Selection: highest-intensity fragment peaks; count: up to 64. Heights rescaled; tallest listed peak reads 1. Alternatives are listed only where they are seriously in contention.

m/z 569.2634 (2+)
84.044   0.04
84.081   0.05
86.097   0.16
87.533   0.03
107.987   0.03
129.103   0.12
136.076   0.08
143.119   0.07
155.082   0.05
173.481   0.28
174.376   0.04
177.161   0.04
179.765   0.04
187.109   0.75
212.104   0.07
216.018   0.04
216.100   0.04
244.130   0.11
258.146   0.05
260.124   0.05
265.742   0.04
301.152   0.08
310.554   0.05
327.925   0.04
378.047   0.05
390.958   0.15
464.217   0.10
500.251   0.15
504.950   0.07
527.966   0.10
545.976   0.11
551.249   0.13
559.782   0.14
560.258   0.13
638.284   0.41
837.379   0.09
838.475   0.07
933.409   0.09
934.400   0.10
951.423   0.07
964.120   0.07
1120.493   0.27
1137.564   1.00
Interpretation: GLSNQSSYGGPA [99%]
Modified residues: none; Precursor error: +2.1 ppm; Intensity explained: 49%; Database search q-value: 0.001; Measured neutral mass: 1136.512 Da
What each peak is:
84.044 → immonium Q-NH3
86.097 → immonium L/I
136.076 → immonium Y
143.119 → a(2)+
155.082 → int(GP)
187.109 → y(2)+
212.104 → int(GGP)
216.100 → int(QS)
244.130 → y(3)+
258.146 → b(3)+
301.152 → y(4)+
464.217 → y(5)+
500.251 → b(5)+
551.249 → y(6)+
560.258 → precursor-H2O++
638.284 → y(7)+
837.379 → b(8)+
933.409 → b(10)-H2O+
934.400 → b(10)-NH3+
951.423 → b(10)+

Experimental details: Source organism: Homo sapiens. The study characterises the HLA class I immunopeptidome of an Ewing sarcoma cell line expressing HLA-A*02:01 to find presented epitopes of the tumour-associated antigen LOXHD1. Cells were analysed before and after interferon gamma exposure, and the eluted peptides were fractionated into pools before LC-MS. Experimental condition: run type: fraction series; strain: SK-N-MC expressing HLA-A*02:01; material: cells; health: Ewing sarcoma; treatment: untreated; extract: HLA class I peptides (bb7.2 immunoprecipitation); fraction: 10. Keep in mind that nobody digested this sample with a protease before measuring it. Data were collected on Orbitrap Fusion.